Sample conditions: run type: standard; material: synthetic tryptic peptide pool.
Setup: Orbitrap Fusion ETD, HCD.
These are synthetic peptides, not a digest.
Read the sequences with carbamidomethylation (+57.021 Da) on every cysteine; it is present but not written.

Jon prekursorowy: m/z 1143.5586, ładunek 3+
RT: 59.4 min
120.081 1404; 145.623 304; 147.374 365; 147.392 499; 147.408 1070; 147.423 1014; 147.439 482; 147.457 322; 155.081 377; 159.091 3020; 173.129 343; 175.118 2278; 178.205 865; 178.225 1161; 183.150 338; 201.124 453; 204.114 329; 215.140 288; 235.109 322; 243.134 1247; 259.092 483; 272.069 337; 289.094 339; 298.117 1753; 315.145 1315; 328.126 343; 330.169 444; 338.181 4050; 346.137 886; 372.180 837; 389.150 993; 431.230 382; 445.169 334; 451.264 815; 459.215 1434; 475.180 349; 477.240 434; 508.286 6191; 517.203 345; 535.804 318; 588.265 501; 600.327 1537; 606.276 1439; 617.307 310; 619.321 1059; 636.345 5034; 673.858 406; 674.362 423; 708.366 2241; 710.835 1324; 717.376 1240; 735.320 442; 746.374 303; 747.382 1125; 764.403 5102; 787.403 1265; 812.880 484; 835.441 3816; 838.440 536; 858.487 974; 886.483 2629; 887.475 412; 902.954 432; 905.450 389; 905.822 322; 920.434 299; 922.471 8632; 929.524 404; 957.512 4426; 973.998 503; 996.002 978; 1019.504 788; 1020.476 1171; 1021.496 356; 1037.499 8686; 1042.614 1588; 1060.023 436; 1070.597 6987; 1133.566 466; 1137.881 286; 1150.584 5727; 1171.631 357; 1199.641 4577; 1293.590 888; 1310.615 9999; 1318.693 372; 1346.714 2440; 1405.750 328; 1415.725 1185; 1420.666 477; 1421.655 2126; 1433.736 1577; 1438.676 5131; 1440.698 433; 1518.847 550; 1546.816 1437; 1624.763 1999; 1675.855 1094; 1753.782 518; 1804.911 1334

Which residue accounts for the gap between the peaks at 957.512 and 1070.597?
Between the peaks lies a gap of 113.085, matching leucine or isoleucine (L/I), for which the residue mass is 113.084.

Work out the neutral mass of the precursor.
Evaluating 3 × (m/z − 1.00728) gives 3427.654 Da.

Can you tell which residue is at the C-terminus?
Arginine, R.

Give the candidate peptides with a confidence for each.
1. GPLTFRDVAIEFSLEEWQCLDSAQQGLYR (confidence 99%)

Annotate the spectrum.
m/z 120.081: F immonium
m/z 155.081: b2+
m/z 159.091: W immonium
m/z 173.129: internal SL-CO
m/z 175.118: y1+
m/z 201.124: internal SL
m/z 215.140: internal LT
m/z 235.109: internal FS
m/z 243.134: internal IE
m/z 259.092: internal EE
m/z 289.094: internal QC
m/z 315.145: internal WQ
m/z 330.169: internal SLE
m/z 338.181: y2+
m/z 372.180: internal LEE
m/z 389.150: internal CLD
m/z 445.169: internal EEW
m/z 451.264: y3+
m/z 475.180: internal WQC
m/z 477.240: internal IEFS
m/z 508.286: y4+
m/z 517.203: internal QCLD
m/z 535.804: b10++
m/z 588.265: internal WQCL
m/z 600.327: b11++
m/z 619.321: y5-NH3+
m/z 636.345: y5+
m/z 673.858: b12++
m/z 674.362: b12++ M+1
m/z 708.366: b13-H2O++
m/z 710.835: y12-H2O++
m/z 717.376: b13++
m/z 747.382: y6-NH3+
m/z 764.403: y6+
m/z 787.403: b7+
m/z 812.880: y13++
m/z 835.441: y7+
m/z 838.440: b15++
m/z 858.487: a8+
m/z 886.483: b8+
m/z 887.475: b8+ M+1
m/z 902.954: b16++
m/z 905.450: y8-NH3+
m/z 922.471: y8+
m/z 929.524: a9+
m/z 957.512: b9+
m/z 996.002: b17++
m/z 1020.476: y9-NH3+
m/z 1021.496: y9-NH3+ M+1
m/z 1037.499: y9+
m/z 1042.614: a10+
m/z 1060.023: b18++
m/z 1070.597: b10+
m/z 1133.566: y10-NH3+
m/z 1137.881: parent-NH3+++
m/z 1150.584: y10+
m/z 1171.631: a11+
m/z 1199.641: b11+
m/z 1293.590: y11-NH3+
m/z 1310.615: y11+
m/z 1346.714: b12+
m/z 1405.750: a13+
m/z 1415.725: b13-H2O+
m/z 1420.666: y12-H2O+
m/z 1421.655: y12-NH3+
m/z 1433.736: b13+
m/z 1438.676: y12+
m/z 1518.847: a14+
m/z 1546.816: b14+
m/z 1624.763: y13+
m/z 1675.855: b15+
m/z 1753.782: y14+
m/z 1804.911: b16+